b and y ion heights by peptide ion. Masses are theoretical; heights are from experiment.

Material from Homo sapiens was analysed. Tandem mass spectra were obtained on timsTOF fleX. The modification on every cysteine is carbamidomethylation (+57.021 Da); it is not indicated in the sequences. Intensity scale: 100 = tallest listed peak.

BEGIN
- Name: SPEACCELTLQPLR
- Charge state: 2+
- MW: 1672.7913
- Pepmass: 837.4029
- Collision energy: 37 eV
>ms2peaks
mass_to_charge=385.172 rel_int=100.00 ann=b4
mass_to_charge=545.202 rel_int=71.14 ann=b5
mass_to_charge=840.530 rel_int=76.90 ann=y7
mass_to_charge=947.360 rel_int=19.23 ann=b8
mass_to_charge=969.573 rel_int=96.14 ann=y8
mass_to_charge=1048.407 rel_int=40.38 ann=b9
mass_to_charge=1129.603 rel_int=46.14 ann=y9
mass_to_charge=1161.491 rel_int=63.48 ann=b10
mass_to_charge=1289.634 rel_int=46.14 ann=y10
END

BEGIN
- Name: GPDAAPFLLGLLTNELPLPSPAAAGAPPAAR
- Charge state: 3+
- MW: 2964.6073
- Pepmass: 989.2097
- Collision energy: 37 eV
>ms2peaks
mass_to_charge=412.183 rel_int=42.70 ann=b5
mass_to_charge=769.388 rel_int=31.47 ann=b8
mass_to_charge=882.472 rel_int=12.36 ann=b9
mass_to_charge=939.493 rel_int=44.95 ann=b10
mass_to_charge=949.521 rel_int=29.22 ann=y11
mass_to_charge=957.526 rel_int=95.51 ann=y20(2+)
mass_to_charge=1036.553 rel_int=35.96 ann=y12
mass_to_charge=1042.579 rel_int=53.96 ann=y22(2+)
mass_to_charge=1052.578 rel_int=50.59 ann=b11
mass_to_charge=1133.606 rel_int=100.00 ann=y13
mass_to_charge=1165.662 rel_int=57.32 ann=b12
mass_to_charge=1229.197 rel_int=25.85 ann=y25(2+)
END

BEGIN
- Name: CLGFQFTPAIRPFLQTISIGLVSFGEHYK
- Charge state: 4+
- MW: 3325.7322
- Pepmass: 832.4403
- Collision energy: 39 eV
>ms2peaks
mass_to_charge=725.390 rel_int=19.87 ann=y13(2+)
mass_to_charge=753.339 rel_int=8.70 ann=b6
mass_to_charge=824.937 rel_int=7.45 ann=b14(2+)
mass_to_charge=839.944 rel_int=13.66 ann=y15(2+)
mass_to_charge=854.387 rel_int=6.83 ann=b7
mass_to_charge=867.400 rel_int=21.74 ann=y7
mass_to_charge=888.966 rel_int=6.83 ann=b15(2+)
mass_to_charge=896.486 rel_int=6.21 ann=y16(2+)
mass_to_charge=939.490 rel_int=13.05 ann=b16(2+)
mass_to_charge=951.439 rel_int=6.83 ann=b8
mass_to_charge=966.468 rel_int=100.00 ann=y8
mass_to_charge=996.032 rel_int=55.91 ann=b17(2+)
mass_to_charge=1018.546 rel_int=34.16 ann=y18(2+)
mass_to_charge=1039.548 rel_int=37.26 ann=b18(2+)
mass_to_charge=1079.552 rel_int=27.32 ann=y9
mass_to_charge=1096.597 rel_int=21.74 ann=y19(2+)
mass_to_charge=1124.601 rel_int=62.11 ann=b20(2+)
mass_to_charge=1136.573 rel_int=87.60 ann=y10
mass_to_charge=1249.658 rel_int=53.42 ann=y11
END

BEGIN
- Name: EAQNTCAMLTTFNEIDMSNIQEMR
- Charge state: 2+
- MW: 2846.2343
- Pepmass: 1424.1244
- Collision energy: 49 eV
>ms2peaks
mass_to_charge=877.420 rel_int=100.00 ann=y7
mass_to_charge=906.344 rel_int=20.00 ann=b8
mass_to_charge=1008.460 rel_int=46.00 ann=y8
mass_to_charge=1019.428 rel_int=81.98 ann=b9
mass_to_charge=1123.487 rel_int=66.02 ann=y9
mass_to_charge=1221.524 rel_int=96.00 ann=b11
END

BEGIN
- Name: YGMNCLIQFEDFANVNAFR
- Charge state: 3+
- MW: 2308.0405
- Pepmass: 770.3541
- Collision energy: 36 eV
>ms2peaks
mass_to_charge=739.290 rel_int=9.05 ann=b6
mass_to_charge=852.374 rel_int=52.59 ann=b7
mass_to_charge=922.443 rel_int=5.60 ann=y15(2+)
mass_to_charge=938.484 rel_int=33.62 ann=y8
mass_to_charge=980.433 rel_int=100.00 ann=b8
mass_to_charge=1053.511 rel_int=16.38 ann=y9
mass_to_charge=1127.501 rel_int=24.13 ann=b9
mass_to_charge=1182.554 rel_int=16.81 ann=y10
END

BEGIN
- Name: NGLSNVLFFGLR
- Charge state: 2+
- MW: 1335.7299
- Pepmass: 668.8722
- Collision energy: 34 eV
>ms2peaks
mass_to_charge=752.445 rel_int=27.27 ann=y6
mass_to_charge=851.514 rel_int=58.20 ann=y7
mass_to_charge=965.557 rel_int=10.91 ann=y8
mass_to_charge=1049.542 rel_int=10.00 ann=b10
mass_to_charge=1052.589 rel_int=100.00 ann=y9
END

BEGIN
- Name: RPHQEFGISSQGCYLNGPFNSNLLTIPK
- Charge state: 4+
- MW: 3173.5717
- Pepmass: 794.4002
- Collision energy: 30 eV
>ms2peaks
mass_to_charge=795.390 rel_int=95.46 ann=b6
mass_to_charge=880.912 rel_int=15.15 ann=b15(2+)
mass_to_charge=885.540 rel_int=54.54 ann=y8
mass_to_charge=925.977 rel_int=72.71 ann=y16(2+)
mass_to_charge=937.934 rel_int=75.78 ann=b16(2+)
mass_to_charge=954.488 rel_int=89.40 ann=y17(2+)
mass_to_charge=965.495 rel_int=37.89 ann=b8
mass_to_charge=966.445 rel_int=78.81 ann=b17(2+)
mass_to_charge=999.583 rel_int=100.00 ann=y9
mass_to_charge=1088.505 rel_int=93.95 ann=b19(2+)
END

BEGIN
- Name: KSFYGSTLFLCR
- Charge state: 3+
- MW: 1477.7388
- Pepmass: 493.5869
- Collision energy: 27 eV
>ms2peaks
mass_to_charge=771.367 rel_int=23.40 ann=b7
mass_to_charge=884.451 rel_int=100.00 ann=b8
mass_to_charge=953.487 rel_int=27.66 ann=y8
mass_to_charge=1031.520 rel_int=89.36 ann=b9
mass_to_charge=1116.551 rel_int=44.68 ann=y9
END

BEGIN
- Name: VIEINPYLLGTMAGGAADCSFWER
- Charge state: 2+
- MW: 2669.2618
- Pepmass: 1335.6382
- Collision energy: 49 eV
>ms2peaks
mass_to_charge=884.372 rel_int=72.71 ann=y6
mass_to_charge=942.529 rel_int=16.66 ann=b8
mass_to_charge=999.399 rel_int=59.08 ann=y7
mass_to_charge=1055.614 rel_int=78.81 ann=b9
mass_to_charge=1070.436 rel_int=100.00 ann=y8
mass_to_charge=1112.635 rel_int=51.51 ann=b10
END